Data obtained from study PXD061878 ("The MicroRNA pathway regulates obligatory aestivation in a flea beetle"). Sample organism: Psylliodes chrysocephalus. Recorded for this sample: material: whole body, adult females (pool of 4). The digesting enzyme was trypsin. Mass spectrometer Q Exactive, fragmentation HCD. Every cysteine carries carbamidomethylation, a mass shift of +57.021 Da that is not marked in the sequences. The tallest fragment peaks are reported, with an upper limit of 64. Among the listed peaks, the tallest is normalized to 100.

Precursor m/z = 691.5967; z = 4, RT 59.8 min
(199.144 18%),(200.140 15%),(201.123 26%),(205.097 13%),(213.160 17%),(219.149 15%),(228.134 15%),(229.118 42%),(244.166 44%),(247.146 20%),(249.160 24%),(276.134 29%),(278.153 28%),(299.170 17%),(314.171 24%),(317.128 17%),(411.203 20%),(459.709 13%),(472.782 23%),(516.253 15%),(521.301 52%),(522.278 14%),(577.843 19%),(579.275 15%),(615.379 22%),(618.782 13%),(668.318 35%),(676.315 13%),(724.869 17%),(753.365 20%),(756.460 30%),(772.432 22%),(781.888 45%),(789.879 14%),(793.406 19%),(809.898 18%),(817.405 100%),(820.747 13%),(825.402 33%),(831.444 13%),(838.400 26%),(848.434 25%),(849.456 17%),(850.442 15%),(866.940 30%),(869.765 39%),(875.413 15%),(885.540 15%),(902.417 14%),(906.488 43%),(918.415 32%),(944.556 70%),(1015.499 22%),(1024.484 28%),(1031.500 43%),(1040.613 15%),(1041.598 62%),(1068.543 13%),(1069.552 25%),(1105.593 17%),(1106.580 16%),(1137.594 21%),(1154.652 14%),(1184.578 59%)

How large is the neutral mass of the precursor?
2762.358 Da, i.e. (m/z − 1.00728) × 4.

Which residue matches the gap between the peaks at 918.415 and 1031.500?
Difference 113.085, in line with leucine or isoleucine (L/I) (residue mass 113.084).

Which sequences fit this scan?
GVM[+15.9949]LSHYNLVANLVQGEREDLMMK - 98%

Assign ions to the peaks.
278.153: y2 +MK; 522.278: y4 +LM; 618.782: y10(2+); 668.318: y11(2+) +V; 724.869: y12(2+) +L; 781.888: y13(2+) +N; 817.405: y14(2+) +A; 866.940: y15(2+) +V; 820.747: y21(3+); 869.765: y22(3+) +M[+15.9949]; 918.415: b8; 459.709: b8(2+); 1031.500: b9 +L; 516.253: b9(2+); 1184.578: b11-17; 848.434: b16-17(2+); 276.134: a3; 299.170: internal ANL

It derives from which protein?
Luciferin 4-monooxygenase (PSYICH_LOCUS7509, A0A9P0CUF8), residues 257 to 280.